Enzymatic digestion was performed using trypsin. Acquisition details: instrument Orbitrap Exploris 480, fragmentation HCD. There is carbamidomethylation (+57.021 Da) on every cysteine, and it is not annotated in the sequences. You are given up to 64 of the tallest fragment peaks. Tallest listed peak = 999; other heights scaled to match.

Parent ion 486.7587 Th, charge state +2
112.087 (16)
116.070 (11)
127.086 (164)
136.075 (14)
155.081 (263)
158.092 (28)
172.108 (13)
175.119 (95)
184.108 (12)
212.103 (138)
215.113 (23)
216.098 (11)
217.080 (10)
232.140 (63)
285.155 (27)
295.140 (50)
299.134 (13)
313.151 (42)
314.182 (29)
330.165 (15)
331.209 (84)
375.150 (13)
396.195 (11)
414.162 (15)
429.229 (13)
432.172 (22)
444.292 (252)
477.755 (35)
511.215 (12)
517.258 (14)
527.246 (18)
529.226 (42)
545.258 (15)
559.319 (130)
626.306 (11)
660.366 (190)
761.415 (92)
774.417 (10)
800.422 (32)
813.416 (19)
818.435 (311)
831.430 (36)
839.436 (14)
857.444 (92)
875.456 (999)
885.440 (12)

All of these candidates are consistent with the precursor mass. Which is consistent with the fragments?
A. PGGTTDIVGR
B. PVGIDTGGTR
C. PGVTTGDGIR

Choose A, PGGTTDIVGR. Per candidate, the matched b and y ions number 13 for A, 2 for B and 4 for C.

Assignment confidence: almost certain, 99%
Marked peaks: {"imm(R-NH3)": 112.087, "a2": 127.086, "b2": 155.081, "y1-NH3": 158.092, "y1": 175.119, "a3": 184.108, "b3": 212.103, "y2-NH3": 215.113, "int. GGT": 216.098, "int. TD": 217.080, "y2": 232.140, "a4": 285.155, "b4-H2O": 295.140, "b4": 313.151, "y3-NH3": 314.182, "int. TDI": 330.165, "y3": 331.209, "int. GTTD": 375.150, "y9-H2O++": 429.229, "y4": 444.292, "prec-H2O++": 477.755, "b6-H2O": 511.215, "b6": 529.226, "y5": 559.319, "y6": 660.366, "y7": 761.415, "y8-H2O": 800.422, "y8": 818.435, "y9-H2O": 857.444, "y9": 875.456}